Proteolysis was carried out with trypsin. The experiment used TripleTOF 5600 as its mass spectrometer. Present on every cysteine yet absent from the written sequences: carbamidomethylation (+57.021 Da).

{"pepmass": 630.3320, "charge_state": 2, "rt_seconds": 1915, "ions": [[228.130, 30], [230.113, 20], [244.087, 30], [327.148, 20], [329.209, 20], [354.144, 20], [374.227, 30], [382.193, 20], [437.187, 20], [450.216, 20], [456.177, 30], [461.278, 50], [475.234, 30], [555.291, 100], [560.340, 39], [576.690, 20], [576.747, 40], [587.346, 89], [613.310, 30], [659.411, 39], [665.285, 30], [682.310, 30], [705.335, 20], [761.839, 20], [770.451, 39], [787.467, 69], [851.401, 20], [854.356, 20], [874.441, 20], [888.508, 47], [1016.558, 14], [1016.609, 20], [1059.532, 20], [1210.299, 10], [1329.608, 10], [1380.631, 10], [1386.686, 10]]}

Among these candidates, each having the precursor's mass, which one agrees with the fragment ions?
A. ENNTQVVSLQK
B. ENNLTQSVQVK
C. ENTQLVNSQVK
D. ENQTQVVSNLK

D, namely ENQTQVVSNLK. Matched fragment ions of the b and y series: 1 for A, 2 for B, 3 for C and 6 for D.

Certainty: 0.99
Explained peaks:
461.278: y4
560.340: y5
659.411: y6
787.467: y7
888.508: y8
1016.558: y9
770.451: y7-NH3
354.144: b3-H2O
456.177: b4-NH3
682.310: b6-H2O